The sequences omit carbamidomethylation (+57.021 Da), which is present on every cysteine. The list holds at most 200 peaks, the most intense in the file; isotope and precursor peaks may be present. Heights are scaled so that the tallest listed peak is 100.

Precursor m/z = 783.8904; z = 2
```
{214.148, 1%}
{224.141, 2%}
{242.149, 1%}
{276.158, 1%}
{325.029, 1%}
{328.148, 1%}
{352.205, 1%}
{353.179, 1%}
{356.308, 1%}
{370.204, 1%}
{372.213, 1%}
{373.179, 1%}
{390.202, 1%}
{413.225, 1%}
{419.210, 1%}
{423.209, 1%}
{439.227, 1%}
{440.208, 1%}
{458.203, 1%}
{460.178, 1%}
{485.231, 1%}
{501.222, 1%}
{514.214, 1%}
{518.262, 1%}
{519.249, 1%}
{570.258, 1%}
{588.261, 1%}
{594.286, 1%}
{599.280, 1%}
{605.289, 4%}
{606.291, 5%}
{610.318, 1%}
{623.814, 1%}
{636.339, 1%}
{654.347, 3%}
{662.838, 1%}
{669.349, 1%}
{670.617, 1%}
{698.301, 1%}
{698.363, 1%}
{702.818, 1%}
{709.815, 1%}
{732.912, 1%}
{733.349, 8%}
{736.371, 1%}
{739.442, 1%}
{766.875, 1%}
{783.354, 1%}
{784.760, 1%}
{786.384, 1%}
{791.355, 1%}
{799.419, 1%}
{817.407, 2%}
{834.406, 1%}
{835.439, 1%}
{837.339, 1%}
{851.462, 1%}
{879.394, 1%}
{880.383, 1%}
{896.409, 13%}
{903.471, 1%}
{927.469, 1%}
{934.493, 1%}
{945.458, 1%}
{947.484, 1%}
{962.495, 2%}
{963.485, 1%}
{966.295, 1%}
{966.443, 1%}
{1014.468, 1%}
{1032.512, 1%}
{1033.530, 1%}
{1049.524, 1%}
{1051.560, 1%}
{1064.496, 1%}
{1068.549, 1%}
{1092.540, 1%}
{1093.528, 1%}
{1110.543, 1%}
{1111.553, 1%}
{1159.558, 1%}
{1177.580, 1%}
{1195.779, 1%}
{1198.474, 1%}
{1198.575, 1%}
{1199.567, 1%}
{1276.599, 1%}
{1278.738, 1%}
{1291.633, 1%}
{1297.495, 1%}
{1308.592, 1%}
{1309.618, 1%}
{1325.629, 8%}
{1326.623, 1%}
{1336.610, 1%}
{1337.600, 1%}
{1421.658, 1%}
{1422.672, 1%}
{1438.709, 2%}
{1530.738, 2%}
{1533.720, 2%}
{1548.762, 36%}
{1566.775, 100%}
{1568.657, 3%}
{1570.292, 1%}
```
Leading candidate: QLQSK[hydroxyisobutyryl]YQSQNEK
Chance of being right: 0.90
Modified residues: hydroxyisobutyrylation on K5
Elemental formula: C66H107N19O25
Calculated mass: 1565.7685 Da
Precursor mass error: -1.5 ppm
Explained intensity: 67%
Neutral mass: 1565.766 Da
Stretches of unproven order: E11-K12
Peak assignments:
m/z 224.141: b2-H2O
m/z 242.149: b2
m/z 276.158: y2
m/z 353.179: b3-NH3
m/z 370.204: b3
m/z 390.202: y3
m/z 439.227: b4-H2O
m/z 440.208: b4-NH3
m/z 501.222: y4-NH3
m/z 518.262: y4
m/z 588.261: y5-NH3
m/z 599.280: y9^2
m/z 605.289: y5
m/z 654.347: b5-NH3
m/z 733.349: y6
m/z 817.407: b6-NH3
m/z 879.394: y7-NH3
m/z 896.409: y7
m/z 934.493: a7
m/z 945.458: b7-NH3
m/z 962.495: b7
m/z 1032.512: b8-NH3
m/z 1049.524: b8
m/z 1092.540: y8-H2O
m/z 1093.528: y8-NH3
m/z 1110.543: y8
m/z 1111.553: y8 isotope
m/z 1159.558: b9-H2O
m/z 1177.580: b9
m/z 1291.633: b10
m/z 1308.592: y10-NH3
m/z 1325.629: y10
m/z 1326.623: y10 isotope
m/z 1438.709: y11
m/z 1566.775: parent

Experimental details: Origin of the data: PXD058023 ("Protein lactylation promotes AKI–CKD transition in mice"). The sample was prepared from Mus musculus. Sample details: material: kidney. Enzymatic digestion was performed using trypsin. Analysis was carried out on timsTOF Pro. Peaks come from MaxQuant's processed lists, in which most multiply charged fragments are given as 1+.